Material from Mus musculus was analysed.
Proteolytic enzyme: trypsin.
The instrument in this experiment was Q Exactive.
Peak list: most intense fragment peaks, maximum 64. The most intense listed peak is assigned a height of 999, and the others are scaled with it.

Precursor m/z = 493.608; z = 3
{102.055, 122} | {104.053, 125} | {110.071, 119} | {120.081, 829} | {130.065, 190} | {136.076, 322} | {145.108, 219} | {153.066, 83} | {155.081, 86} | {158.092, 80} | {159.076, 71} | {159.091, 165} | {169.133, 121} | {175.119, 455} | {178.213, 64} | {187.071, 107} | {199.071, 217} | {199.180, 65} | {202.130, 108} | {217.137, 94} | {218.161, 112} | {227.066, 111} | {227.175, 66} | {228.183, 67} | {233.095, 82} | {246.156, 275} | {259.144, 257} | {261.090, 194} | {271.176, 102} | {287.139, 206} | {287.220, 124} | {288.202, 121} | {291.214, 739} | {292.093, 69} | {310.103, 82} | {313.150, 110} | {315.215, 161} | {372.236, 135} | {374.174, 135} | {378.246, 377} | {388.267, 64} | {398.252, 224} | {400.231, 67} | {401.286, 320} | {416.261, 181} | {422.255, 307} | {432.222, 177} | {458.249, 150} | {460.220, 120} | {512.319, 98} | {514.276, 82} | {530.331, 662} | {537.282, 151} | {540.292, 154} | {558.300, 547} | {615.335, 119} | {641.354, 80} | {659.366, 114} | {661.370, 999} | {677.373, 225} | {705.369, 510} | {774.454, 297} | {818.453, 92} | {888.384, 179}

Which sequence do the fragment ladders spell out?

Given a precursor m/z of 493.608 and a charge of 3+, the neutral mass equals 1477.802 Da.

Here is the y series, read from the C-terminus and starting from water plus a proton (19.018):
y1 175.119: +156.101 = R
y2 288.202: +113.083 = L/I
y3 401.286: +113.084 = L/I
y4 530.331: +129.045 = E
y5 661.370: +131.039 = M
y6 774.454: +113.084 = L/I
The gap from the last y ion to the whole peptide (MH+) is 704.36, which corresponds to residues not identified by this step

b series from the N-terminal end, starting value H+ (1.007):
b1 246.156: +245.149 = T with the terminal +144.10
b3 400.231: +154.075 = a gap, perhaps G + P
b5 558.300: +158.069 = a gap, perhaps A + S, or G + T
b6 705.369: +147.069 = F
b7 818.453: +113.084 = L/I

These steps get as far as (itraq4)-T<gap 154.075><gap 158.069>FLMELLR, leaving the gaps open. Any L could be I.

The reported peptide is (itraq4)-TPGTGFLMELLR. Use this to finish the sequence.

The gap of 154.075 is PG, calculated 154.074.
The gap of 158.069 is TG, calculated 158.069.
The peptide's calculated mass is 1477.808 Da.

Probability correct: 0.99
Ions assigned:
  102.06 imm E
  104.05 imm M
  120.08 imm F
  145.11 tag ion
  155.08 internal PG
  158.09 y1-NH3+
  159.08 internal GT
  175.12 y1+
  199.18 internal LL-CO
  218.16 a1+
  227.18 internal LL
  233.10 internal ME-CO
  246.16 b1+
  261.09 internal ME
  271.18 y2-NH3+
  288.20 y2+
  313.15 internal PGTG
  315.22 a2+
  372.24 a3+
  374.17 internal LME
  400.23 b3+
  401.29 y3+
  460.22 internal PGTGF
  512.32 y4-H2O+
  530.33 y4+
  558.30 b5+
  661.37 y5+
  677.37 a6+
  705.37 b6+
  774.45 y6+
  818.45 b7+